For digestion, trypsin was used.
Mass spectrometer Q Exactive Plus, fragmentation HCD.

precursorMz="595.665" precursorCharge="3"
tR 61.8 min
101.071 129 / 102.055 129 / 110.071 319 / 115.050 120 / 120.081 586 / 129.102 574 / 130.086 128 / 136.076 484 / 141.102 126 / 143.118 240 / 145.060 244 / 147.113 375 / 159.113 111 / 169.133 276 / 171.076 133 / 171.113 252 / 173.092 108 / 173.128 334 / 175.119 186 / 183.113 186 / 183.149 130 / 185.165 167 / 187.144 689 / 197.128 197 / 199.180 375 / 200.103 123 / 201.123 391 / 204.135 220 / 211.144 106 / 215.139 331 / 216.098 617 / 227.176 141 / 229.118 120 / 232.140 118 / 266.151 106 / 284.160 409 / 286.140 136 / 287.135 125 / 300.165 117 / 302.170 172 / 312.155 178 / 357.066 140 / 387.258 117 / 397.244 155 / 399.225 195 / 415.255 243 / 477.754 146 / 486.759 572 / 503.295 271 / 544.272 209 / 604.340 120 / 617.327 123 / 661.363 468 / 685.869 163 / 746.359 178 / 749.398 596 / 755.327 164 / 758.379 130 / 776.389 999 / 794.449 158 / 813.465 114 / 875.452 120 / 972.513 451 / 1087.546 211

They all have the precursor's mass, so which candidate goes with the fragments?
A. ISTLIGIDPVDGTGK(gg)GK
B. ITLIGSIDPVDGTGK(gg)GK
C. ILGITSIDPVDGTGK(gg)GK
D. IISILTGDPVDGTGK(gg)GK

ISTLIGIDPVDGTGK(gg)GK, listed as A.

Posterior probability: 99%
Interpreted peaks: y7 776.389, internal TL-CO 187.144, internal GTG 216.098, y1-H2O 129.102, y9++ 486.759, y6 661.363, y9 972.513, b3-H2O 284.160, b2 201.123, internal LI-CO 199.180, y1 147.113, a2 173.128, internal TL 215.139, internal PV-CO 169.133, y4 503.295, internal IG 171.113, b4 415.255, internal IG-CO 143.118, y2 204.135, y10 1087.546, y10++ 544.272, internal PV 197.128, internal IGID 399.225, b2-H2O 183.113, internal DPV 312.155, b3 302.170, y13++ 685.869, b4-H2O 397.244, y9-H2O++ 477.754, internal LI 227.176, internal GID 286.140, y7-H2O 758.379, y1-NH3 130.086, y5 604.340, y8 875.452, internal ID 229.118, internal GK(gg) 300.165, a4 387.258, b8 813.465